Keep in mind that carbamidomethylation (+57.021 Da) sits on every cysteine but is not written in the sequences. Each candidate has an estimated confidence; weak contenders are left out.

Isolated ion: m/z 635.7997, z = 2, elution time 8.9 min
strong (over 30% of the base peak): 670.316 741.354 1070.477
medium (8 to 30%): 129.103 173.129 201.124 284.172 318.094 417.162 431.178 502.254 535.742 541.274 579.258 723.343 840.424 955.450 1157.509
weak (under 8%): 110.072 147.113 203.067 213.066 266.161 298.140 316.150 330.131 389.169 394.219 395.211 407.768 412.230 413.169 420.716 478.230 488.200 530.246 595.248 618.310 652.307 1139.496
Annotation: y1 +K (147.113), y2 +H (284.172), y3 +Q (412.230), y4 +E (541.274), y5 +E (670.316), y6 +A (741.354), y7 +V (840.424), y7 2+ (420.716), y8 +D (955.450), y8 2+ (478.230), y9 +D (1070.477), y9 2+ (535.742), y10 +S (1157.509), y10 2+ (579.258), b2 +LS (201.124), b3 +D (316.150), b4 +D (431.178), b5 +V (530.246), y1-H2O (129.103), y2-H2O (266.161), y3-H2O (394.219), y5-H2O (652.307), y6-H2O (723.343), y10-H2O (1139.496), b3-H2O (298.140), b4-H2O (413.169), a2 (173.129), a5 (502.254), internal SD (203.067), internal SDD (318.094), internal DDV (330.131), internal SDDV (417.162), imm H (110.072)
Call: LSDDVAEEQHK (prob. 99%)
PTMs: none; Formula: C52H83N15O22; Precursor error: +0.9 ppm; Explained intensity: 93%; Cleavages seen: 10 of 10; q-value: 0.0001; Protein: NAD(P)H dehydrogenase [quinone] 1 (nqo1, A0A2R8PW65); Observed mass: 1269.585 Da; Order not shown by the fragments: none

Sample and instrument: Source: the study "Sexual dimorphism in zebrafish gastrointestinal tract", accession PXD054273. The sample derives from Danio rerio. Experimental condition: material: gastrointestinal tract. Peptides were generated by digestion with trypsin. These are HCD spectra acquired on Q Exactive HF.